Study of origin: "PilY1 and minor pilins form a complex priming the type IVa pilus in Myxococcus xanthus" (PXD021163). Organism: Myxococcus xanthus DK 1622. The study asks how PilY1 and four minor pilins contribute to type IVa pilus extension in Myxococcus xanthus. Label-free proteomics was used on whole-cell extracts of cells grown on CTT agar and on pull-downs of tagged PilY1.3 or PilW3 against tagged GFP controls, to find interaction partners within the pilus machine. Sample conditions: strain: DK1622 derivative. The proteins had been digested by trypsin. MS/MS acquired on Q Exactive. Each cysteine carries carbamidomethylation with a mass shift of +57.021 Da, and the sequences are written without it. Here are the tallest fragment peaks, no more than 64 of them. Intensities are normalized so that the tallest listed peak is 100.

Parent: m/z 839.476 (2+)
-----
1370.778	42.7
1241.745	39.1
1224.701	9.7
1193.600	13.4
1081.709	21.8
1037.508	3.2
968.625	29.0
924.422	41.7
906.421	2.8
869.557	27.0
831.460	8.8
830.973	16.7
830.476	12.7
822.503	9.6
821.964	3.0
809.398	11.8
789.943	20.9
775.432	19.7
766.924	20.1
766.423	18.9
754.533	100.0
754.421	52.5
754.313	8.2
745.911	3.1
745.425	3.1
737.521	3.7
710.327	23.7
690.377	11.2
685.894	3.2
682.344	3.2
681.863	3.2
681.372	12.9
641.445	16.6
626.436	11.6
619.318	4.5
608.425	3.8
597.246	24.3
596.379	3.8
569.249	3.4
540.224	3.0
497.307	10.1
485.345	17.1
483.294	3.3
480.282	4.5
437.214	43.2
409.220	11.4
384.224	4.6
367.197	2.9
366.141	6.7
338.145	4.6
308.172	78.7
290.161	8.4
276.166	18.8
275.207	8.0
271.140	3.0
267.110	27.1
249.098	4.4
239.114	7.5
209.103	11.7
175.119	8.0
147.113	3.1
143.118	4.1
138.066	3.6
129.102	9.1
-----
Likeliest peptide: VAHECIVDLRPLKK
Posterior probability: 99%
Other contenders: none close
Modifications: only the fixed ones
Elemental formula: C74H128N22O20S
Explained intensity: 82%
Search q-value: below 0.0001
Source protein: Glycine dehydrogenase (decarboxylating) (gcvP, Q1D7X2)
Annotation: {"y1+": 147.113, "y2+": 275.207, "y4+": 485.345, "y5+": 641.445, "y6+": 754.533, "y7+": 869.557, "y8+": 968.625, "y9+": 1081.709, "y10+": 1241.745, "y11+": 1370.778, "y11++": 685.894, "y12++": 754.421, "y13++": 789.943, "b3+": 308.172, "b4+": 437.214, "b5+": 597.246, "b6+": 710.327, "b7+": 809.398, "b8+": 924.422, "b9+": 1037.508, "b10+": 1193.600, "b13++": 766.423, "y1-H2O+": 129.102, "y10-NH3+": 1224.701, "y12-H2O++": 745.425, "y12-NH3++": 745.911, "b3-H2O+": 290.161, "b8-H2O+": 906.421, "a2+": 143.118, "a4+": 409.220, "a5+": 569.249, "precursor-H2O++": 830.476, "int. AH": 209.103, "int. HE-CO": 239.114, "int. HE-H2O": 249.098, "int. HE": 267.110, "int. AHE": 338.145, "int. HECI": 540.224, "b13++ M+1": 766.924, "precursor-H2O++ M+1": 830.973}